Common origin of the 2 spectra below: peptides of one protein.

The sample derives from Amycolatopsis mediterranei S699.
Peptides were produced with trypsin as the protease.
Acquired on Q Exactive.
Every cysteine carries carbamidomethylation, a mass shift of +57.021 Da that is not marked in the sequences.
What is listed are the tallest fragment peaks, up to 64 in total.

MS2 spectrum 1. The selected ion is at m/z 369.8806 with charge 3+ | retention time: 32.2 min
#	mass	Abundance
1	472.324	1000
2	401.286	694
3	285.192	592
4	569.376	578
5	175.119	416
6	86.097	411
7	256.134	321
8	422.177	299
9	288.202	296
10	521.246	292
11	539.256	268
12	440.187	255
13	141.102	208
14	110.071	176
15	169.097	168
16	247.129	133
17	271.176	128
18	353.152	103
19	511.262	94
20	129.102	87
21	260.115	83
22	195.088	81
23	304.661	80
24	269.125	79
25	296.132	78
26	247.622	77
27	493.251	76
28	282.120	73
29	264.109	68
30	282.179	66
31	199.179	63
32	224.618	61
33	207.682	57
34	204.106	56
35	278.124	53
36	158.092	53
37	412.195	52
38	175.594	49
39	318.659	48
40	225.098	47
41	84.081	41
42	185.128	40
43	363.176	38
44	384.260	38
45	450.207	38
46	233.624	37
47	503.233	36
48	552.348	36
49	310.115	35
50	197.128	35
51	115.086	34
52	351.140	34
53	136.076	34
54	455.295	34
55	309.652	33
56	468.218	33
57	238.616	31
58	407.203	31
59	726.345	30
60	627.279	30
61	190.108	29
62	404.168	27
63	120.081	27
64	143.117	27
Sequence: ASHGSVPALLR
Confidence in the match: 99%
Peak labels:
* 175.12 = y1
* 288.20 = y2
* 401.29 = y3
* 472.32 = y4
* 569.38 = y5
* 285.19 = y5(2+)
* 296.13 = b3
* 353.15 = b4
* 440.19 = b5
* 539.26 = b6
* 318.66 = b7(2+)
* 158.09 = y1-NH3
* 271.18 = y2-NH3
* 384.26 = y3-NH3
* 455.30 = y4-NH3
* 552.35 = y5-NH3
* 278.12 = b3-H2O
* 422.18 = b5-H2O
* 521.25 = b6-H2O
* 309.65 = b7-H2O(2+)
* 412.20 = a5
* 511.26 = a6
* 141.10 = int(PA-CO)
* 169.10 = int(PA)
* 185.13 = int(AL)
* 195.09 = int(HG)
* 197.13 = int(VP)
* 225.10 = int(SH)
* 264.11 = int(SHG-H2O)
* 282.12 = int(SHG)
* 282.18 = int(PAL)
* 86.10 = immonium L/I
* 110.07 = immonium H

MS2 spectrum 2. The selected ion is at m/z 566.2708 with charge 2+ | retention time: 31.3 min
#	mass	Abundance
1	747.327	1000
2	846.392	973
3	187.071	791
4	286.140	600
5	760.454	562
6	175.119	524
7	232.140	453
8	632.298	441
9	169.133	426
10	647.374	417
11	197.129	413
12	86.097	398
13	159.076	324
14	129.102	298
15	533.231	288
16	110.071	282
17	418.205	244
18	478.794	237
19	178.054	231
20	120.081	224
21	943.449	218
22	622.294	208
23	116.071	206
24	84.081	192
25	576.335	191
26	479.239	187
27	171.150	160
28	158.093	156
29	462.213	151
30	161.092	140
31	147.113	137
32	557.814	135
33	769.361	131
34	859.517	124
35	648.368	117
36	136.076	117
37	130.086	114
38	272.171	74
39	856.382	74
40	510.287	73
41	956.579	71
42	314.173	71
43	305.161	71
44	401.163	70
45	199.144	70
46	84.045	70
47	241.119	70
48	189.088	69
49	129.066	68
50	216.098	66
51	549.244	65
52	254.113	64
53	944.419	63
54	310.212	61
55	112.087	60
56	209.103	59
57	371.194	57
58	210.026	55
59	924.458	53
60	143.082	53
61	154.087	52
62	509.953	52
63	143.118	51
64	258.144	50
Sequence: DAVVDVDADGR
Confidence in the match: 90%
Peak labels:
* 175.12 = y1
* 232.14 = y2
* 418.21 = y4
* 533.23 = y5
* 632.30 = y6
* 747.33 = y7
* 846.39 = y8
* 187.07 = b2
* 286.14 = b3
* 158.09 = y1-NH3
* 159.08 = a2
* 258.14 = a3
* 171.15 = int(VV-CO)
* 199.14 = int(VV)
* 314.17 = int(VVD)
* 401.16 = int(DVDA)
* 112.09 = immonium R-NH3

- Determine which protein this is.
  N-ethylammeline chlorohydrolase (RAM_47565, A0A9R0P7W5).

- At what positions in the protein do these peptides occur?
  DAVVDVDADGR (22-32), ASHGSVPALLR (226-236).

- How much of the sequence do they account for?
  22 of the 435 residues, or 5%.